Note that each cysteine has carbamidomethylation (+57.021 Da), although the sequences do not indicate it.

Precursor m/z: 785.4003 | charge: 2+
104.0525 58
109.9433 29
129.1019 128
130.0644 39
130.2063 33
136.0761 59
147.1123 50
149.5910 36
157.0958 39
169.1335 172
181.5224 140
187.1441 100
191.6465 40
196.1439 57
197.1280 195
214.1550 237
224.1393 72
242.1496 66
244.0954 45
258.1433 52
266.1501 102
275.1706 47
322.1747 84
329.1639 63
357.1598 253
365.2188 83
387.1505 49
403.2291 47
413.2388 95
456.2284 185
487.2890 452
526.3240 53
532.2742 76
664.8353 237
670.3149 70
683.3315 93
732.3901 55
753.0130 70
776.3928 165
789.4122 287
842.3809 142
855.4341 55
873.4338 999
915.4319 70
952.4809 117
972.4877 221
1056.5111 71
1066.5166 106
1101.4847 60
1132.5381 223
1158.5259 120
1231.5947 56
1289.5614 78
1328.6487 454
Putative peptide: QLPVCVPSSDPSVGK (high, 99%)
Share of listed intensity explained: 63%
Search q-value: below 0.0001
Annotation:
104.0525 58 ?
109.9433 29 ?
129.1019 128 y1-H2O
130.0644 39 ?
130.2063 33 ?
136.0761 59 ?
147.1123 50 y1
149.5910 36 ?
157.0958 39 internal VG
169.1335 172 internal PV-CO
181.5224 140 ?
187.1441 100 ?
191.6465 40 ?
196.1439 57 ?
197.1280 195 internal PV
214.1550 237 a2
224.1393 72 b2-H2O
242.1496 66 b2
244.0954 45 ?
258.1433 52 ?
266.1501 102 ?
275.1706 47 ?
322.1747 84 b3-NH3
329.1639 63 ?
357.1598 253 internal PVC
365.2188 83 ?
387.1505 49 internal PSSD
403.2291 47 ?
413.2388 95 ?
456.2284 185 internal PVCV
487.2890 452 y5
526.3240 53 ?
532.2742 76 ?
664.8353 237 y13 2+
670.3149 70 ?
683.3315 93 ?
732.3901 55 ?
753.0130 70 ?
776.3928 165 y8
789.4122 287 ?
842.3809 142 ?
855.4341 55 y9-H2O
873.4338 999 y9
915.4319 70 ?
952.4809 117 ?
972.4877 221 y10
1056.5111 71 ?
1066.5166 106 ?
1101.4847 60 ?
1132.5381 223 y11
1158.5259 120 ?
1231.5947 56 y12
1289.5614 78 ?
1328.6487 454 y13
Probable co-eluting peptide: KPGDDAVTMGEGMNYGSLEQQK (3+), giving 275.1706 = y2 | 403.2291 = y3 | 532.2742 = y4 | 683.3315 = b7 | 732.3901 = y6 | 789.4122 = y7 | 952.4809 = y8 | 1066.5166 = y9 | 1101.4847 = b11

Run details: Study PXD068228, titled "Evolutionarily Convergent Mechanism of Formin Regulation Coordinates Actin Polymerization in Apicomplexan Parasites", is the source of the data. Organism of origin: Toxoplasma gondii ME49. Recorded for this sample: strain: ME49; extract: in-gel tryptic digest. Proteins were cut into peptides with trypsin. Acquired on Orbitrap Eclipse.